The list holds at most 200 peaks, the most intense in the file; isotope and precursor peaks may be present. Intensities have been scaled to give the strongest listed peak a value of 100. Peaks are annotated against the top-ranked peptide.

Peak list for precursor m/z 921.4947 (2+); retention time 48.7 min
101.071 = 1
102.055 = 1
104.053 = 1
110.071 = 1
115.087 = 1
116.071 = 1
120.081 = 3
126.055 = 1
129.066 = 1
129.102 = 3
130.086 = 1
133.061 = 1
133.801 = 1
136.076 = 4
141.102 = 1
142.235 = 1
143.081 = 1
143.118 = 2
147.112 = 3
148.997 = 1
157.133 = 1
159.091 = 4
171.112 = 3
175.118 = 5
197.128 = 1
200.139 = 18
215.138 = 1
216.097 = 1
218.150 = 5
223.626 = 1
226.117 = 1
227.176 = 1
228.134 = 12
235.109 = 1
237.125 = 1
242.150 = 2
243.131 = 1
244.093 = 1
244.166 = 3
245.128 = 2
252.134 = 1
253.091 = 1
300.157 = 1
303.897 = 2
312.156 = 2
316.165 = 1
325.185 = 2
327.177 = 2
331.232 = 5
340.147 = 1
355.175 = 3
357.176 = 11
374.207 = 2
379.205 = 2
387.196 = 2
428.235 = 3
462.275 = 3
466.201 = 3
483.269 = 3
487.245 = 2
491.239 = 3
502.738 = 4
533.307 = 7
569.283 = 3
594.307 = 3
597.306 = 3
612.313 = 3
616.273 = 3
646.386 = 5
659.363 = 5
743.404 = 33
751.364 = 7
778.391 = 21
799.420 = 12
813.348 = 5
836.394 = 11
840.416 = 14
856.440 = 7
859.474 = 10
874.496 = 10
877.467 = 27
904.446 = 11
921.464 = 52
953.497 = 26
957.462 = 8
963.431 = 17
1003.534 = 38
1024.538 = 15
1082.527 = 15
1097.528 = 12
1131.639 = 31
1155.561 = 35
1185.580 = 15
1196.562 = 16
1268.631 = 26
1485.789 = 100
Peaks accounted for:
147.112,y1+ +K
218.150,y2+ +A
331.232,y3+ +L
462.275,y4+ +M
533.307,y5+ +A
646.386,y6+ +I
874.496,y8+ +EV
1003.534,y9+ +E
1131.639,y10+ +K
659.363,y11++ +W
1485.789,y13+ +PA
743.404,y13++
228.134,b2+ +NI
357.176,b3+ +E
1097.528,b9+
129.102,y1-H2O+
130.086,y1-NH3+
799.420,y14-NH3++
340.147,b3-NH3+
200.139,a2+
215.138,int. IE-CO
243.131,int. IE
245.128,int. ML
316.165,int. IAM
355.175,int. PAW
483.269,int. PAWK
612.313,int. PAWKE
102.055,imm. E
104.053,imm. M
159.091,imm. W
Candidates, best first:
  NIEPAWKEEVIAMLAK (prob. 0.99)
Modifications: none; Elemental formula: C84H136N20O24S; Theoretical neutral mass: 1840.9757 Da; Mass error: -0.5 ppm; Explained intensity: 44%; Bond coverage: 13 of 15; Protein match: assimilatory sulfite reductase (ferredoxin) (PPAR00522_LOCUS3157, A0A7S0UMK6); Observed mass: 1840.975 Da; Order not fixed by the main ion series: N1-I2, P4-A5

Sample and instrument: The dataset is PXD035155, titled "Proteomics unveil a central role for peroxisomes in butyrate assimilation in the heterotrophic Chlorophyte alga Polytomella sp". Source species: Polytomella sp. SAG 198.80. The proteins underwent trypsin digestion. The peptides were measured on Q Exactive HF.